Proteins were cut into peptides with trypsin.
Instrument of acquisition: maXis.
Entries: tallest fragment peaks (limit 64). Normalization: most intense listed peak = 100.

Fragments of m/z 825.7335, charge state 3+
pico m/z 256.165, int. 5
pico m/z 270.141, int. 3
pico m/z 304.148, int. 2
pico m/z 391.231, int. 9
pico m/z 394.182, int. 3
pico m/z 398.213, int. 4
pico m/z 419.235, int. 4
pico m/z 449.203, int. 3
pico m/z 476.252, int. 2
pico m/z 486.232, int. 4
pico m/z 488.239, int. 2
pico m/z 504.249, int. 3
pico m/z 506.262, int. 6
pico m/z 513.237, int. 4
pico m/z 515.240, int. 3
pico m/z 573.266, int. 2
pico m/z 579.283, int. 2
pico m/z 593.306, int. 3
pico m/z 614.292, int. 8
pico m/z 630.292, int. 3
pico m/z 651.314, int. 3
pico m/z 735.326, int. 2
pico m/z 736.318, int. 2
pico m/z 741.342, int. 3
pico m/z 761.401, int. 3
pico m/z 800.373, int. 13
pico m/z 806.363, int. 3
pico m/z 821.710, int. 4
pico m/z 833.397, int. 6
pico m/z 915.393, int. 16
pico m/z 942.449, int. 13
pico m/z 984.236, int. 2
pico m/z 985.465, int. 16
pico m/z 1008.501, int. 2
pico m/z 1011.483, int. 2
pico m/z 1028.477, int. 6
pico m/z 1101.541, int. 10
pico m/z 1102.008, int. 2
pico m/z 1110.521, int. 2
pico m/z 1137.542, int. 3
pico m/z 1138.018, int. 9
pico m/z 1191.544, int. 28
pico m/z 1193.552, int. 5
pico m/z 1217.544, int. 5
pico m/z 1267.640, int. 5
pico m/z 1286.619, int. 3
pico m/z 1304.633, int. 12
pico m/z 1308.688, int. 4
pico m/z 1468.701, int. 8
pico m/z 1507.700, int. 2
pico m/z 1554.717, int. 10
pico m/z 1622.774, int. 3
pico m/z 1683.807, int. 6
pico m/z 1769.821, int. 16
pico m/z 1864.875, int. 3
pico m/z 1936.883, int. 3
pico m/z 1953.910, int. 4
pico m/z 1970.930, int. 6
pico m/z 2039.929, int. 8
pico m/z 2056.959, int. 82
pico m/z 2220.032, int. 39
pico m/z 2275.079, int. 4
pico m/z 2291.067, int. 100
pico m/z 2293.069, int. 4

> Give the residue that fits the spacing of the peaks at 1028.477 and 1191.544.
That is a gap of 163.067, so it matches tyrosine (Y) (residue mass 163.063).

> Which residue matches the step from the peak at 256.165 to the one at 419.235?
Measured gap 163.070 versus residue mass 163.063: a match to tyrosine (Y).

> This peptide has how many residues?
Its length is 21 residues.

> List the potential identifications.
AIAYSSLSQSYLYIDWTDNHK
Probability correct: 0.99

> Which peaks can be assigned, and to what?
398.213	y_3+
513.237	y_4+
614.292	y_5+
800.373	y_6+
915.393	y_7+
1028.477	y_8+
1191.544	y_9+
1304.633	y_10+
1554.717	y_12+
1769.821	y_14+
985.465	y_16++
2056.959	y_17+
2220.032	y_18+
1110.521	y_18++
2291.067	y_19+
256.165	b_3+
419.235	b_4+
506.262	b_5+
1008.501	b_10+
449.203	y_7-H2O++
1286.619	y_10-H2O+
833.397	y_13-NH3++
1864.875	y_15-H2O+
2039.929	y_17-NH3+
1102.008	y_18-NH3++
1137.542	y_19-NH3++
1193.552	y_20-H2O++
1267.640	b_12-NH3+